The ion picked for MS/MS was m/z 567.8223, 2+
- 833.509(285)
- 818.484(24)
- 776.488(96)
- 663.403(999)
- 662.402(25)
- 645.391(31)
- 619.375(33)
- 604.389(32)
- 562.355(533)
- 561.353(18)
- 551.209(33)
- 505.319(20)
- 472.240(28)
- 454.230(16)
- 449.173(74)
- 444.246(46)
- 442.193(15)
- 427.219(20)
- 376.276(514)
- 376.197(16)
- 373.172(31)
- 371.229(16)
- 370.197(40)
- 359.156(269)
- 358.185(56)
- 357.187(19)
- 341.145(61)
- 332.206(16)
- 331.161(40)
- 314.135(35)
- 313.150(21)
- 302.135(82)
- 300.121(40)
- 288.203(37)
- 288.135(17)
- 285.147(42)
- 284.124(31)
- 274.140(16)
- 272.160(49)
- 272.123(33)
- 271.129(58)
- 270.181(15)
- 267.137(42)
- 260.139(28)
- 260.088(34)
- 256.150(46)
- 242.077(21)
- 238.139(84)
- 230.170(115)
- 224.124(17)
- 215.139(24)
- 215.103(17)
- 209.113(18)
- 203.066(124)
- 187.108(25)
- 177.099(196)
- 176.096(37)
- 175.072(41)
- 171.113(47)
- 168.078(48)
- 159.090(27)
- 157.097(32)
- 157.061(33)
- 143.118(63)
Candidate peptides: {"SDVGITWK(tmt)": "99%"}
Calculated monoisotopic mass: 1133.6284 Da | Precursor error: +1.5 ppm | Intensity explained: 74% | Backbone bonds with an ion: 6 of 7 | Neutral mass: 1133.630 Da
Peaks accounted for:
- 833.509(285) <y5>
- 818.484(24) <?>
- 776.488(96) <y4>
- 663.403(999) <y3>
- 662.402(25) <?>
- 645.391(31) <y3-H2O>
- 619.375(33) <?>
- 604.389(32) <?>
- 562.355(533) <y2>
- 561.353(18) <?>
- 551.209(33) <?>
- 505.319(20) <?>
- 472.240(28) <b5>
- 454.230(16) <b5-H2O>
- 449.173(74) <?>
- 444.246(46) <a5>
- 442.193(15) <?>
- 427.219(20) <?>
- 376.276(514) <y1>
- 376.197(16) <?>
- 373.172(31) <?>
- 371.229(16) <internal VGIT>
- 370.197(40) <?>
- 359.156(269) <b4>
- 358.185(56) <?>
- 357.187(19) <?>
- 341.145(61) <b4-H2O>
- 332.206(16) <?>
- 331.161(40) <a4>
- 314.135(35) <?>
- 313.150(21) <?>
- 302.135(82) <b3>
- 300.121(40) <?>
- 288.203(37) <?>
- 288.135(17) <internal TW>
- 285.147(42) <?>
- 284.124(31) <b3-H2O>
- 274.140(16) <a3>
- 272.160(49) <internal GIT>
- 272.123(33) <internal DVG>
- 271.129(58) <?>
- 270.181(15) <internal VGI>
- 267.137(42) <?>
- 260.139(28) <internal TW-CO>
- 260.088(34) <?>
- 256.150(46) <?>
- 242.077(21) <?>
- 238.139(84) <?>
- 230.170(115) <whole tag>
- 224.124(17) <?>
- 215.139(24) <internal IT>
- 215.103(17) <internal DV>
- 209.113(18) <?>
- 203.066(124) <b2>
- 187.108(25) <internal DV-CO>
- 177.099(196) <?>
- 176.096(37) <?>
- 175.072(41) <a2>
- 171.113(47) <internal GI>
- 168.078(48) <?>
- 159.090(27) <Imm-W>
- 157.097(32) <internal VG>
- 157.061(33) <?>
- 143.118(63) <internal GI-CO>

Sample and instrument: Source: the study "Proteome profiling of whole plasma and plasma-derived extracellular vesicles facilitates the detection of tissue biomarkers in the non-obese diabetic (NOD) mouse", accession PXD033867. Derived from Mus musculus. Conditions of this sample: strain: NOD; fraction: HiRIEF fraction 02. Digestion was done with trypsin. These are HCD spectra acquired on Q Exactive HF.